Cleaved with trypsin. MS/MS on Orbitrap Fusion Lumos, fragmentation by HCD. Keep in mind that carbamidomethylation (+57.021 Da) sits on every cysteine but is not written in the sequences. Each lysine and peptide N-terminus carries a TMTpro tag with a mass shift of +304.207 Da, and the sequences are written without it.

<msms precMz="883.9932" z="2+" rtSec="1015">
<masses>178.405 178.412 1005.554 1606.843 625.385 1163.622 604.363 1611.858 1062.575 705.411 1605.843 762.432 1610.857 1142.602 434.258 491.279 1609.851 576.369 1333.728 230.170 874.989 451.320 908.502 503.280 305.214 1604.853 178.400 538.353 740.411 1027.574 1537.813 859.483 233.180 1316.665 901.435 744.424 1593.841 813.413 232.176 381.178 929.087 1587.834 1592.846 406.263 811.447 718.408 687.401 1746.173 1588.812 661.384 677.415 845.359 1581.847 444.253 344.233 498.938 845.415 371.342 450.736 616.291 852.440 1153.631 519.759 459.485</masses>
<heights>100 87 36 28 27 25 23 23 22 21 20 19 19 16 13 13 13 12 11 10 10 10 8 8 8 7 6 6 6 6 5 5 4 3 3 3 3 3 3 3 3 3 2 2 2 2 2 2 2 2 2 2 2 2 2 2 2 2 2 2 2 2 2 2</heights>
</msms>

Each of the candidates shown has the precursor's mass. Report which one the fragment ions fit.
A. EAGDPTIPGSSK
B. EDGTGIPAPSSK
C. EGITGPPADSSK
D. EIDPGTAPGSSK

C. Compare the matched b and y ions: 7 for A, 7 for B, 20 for C and 7 for D.

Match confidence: high
Interpreted peaks: [(451.320, "y1"), (538.353, "y2"), (625.385, "y3"), (740.411, "y4"), (811.447, "y5"), (908.502, "y6"), (1005.554, "y7"), (503.280, "y7^2"), (1062.575, "y8"), (1163.622, "y9"), (1333.728, "y11"), (434.258, "b1"), (491.279, "b2"), (604.363, "b3"), (705.411, "b4"), (762.432, "b5"), (859.483, "b6"), (1027.574, "b8"), (1142.602, "b9"), (1316.665, "b11"), (687.401, "b4-H2O"), (744.424, "b5-H2O"), (406.263, "a1"), (576.369, "a3"), (677.415, "a4"), (874.989, "prec-H2O^2"), (381.178, "int. PPAD"), (305.214, "intact tag")]